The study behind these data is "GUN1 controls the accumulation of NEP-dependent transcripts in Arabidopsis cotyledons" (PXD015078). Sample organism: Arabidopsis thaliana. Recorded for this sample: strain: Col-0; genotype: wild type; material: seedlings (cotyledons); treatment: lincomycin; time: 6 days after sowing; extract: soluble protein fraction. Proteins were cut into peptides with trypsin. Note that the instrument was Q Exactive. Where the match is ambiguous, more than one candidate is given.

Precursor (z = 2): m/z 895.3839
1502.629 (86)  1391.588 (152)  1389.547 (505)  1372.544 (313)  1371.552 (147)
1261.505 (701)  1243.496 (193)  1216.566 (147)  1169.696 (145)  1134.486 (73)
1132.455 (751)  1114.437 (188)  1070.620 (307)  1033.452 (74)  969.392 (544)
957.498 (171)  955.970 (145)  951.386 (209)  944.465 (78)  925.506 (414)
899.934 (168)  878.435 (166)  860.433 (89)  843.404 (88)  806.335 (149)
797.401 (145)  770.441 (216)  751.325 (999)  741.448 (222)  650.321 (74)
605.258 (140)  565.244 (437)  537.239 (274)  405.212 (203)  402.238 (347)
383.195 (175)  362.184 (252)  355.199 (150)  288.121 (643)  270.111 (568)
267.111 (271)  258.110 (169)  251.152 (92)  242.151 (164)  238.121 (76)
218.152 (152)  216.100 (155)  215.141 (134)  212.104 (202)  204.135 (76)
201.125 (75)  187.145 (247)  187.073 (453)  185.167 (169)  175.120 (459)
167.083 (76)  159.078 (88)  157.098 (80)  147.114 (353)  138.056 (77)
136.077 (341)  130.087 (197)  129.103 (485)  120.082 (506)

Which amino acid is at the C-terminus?
Arginine, written R.

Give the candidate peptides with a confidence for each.
1. GETLQEYW[+31.9898]WC[+57.0215]TER: probable

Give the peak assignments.
136.077 → Y immonium
159.078 → a2
175.120 → y1
187.073 → b2
187.145 → int TL-CO
215.141 → int TL
242.151 → int LQ
258.110 → int QE
270.111 → b3-H2O
288.121 → b3
383.195 → b4-H2O
405.212 → y3
565.244 → y4
751.325 → y5
951.386 → y6-H2O
969.392 → y6
1114.437 → y7-H2O
1132.455 → y7
1243.496 → y8-H2O
1261.505 → y8
1371.552 → y9-H2O
1372.544 → y9-NH3

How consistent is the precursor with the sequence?
We calculate m/z 895.3780, so the error is +6.6 ppm.

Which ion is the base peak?
Peak at m/z 751.325, assigned y5: the last 5 residues (WCTER), charge 1+.

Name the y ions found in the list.
y1, y3, y4, y5, y6, y7 and y8.

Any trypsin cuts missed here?
It has none.